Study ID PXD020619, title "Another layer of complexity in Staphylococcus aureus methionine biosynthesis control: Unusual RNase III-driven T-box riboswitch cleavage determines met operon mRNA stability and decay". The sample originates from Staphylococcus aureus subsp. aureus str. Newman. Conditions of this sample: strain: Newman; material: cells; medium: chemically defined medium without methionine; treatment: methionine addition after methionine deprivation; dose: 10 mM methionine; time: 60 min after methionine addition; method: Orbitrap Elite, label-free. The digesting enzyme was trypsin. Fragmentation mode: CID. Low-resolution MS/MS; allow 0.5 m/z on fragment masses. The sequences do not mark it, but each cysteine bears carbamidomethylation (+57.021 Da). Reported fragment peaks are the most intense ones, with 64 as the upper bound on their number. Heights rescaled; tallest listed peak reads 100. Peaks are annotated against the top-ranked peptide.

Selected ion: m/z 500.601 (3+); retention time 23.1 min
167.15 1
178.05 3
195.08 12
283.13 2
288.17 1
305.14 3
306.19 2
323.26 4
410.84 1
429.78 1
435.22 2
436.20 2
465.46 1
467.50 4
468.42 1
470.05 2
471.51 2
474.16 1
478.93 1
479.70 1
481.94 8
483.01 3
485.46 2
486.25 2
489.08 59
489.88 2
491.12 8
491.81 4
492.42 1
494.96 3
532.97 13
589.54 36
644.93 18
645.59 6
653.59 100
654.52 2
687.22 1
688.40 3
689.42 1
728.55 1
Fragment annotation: 653.59 = y11 2+; 589.54 = y10 2+; 532.97 = y9 2+; 195.08 = b2; 481.94 = y12 3+; 323.26 = b3; 467.50 = y8 2+; 305.14 = b3-H2O; 436.20 = b4
Candidate sequences:
  GHQIMIATGRPYR (confidence 99%)
Modifications: none | Formula: C65H106N22O17S | Intensity explained: 57% | Backbone bonds with an ion: 5 of 12 | Protein's organism: Staphylococcus aureus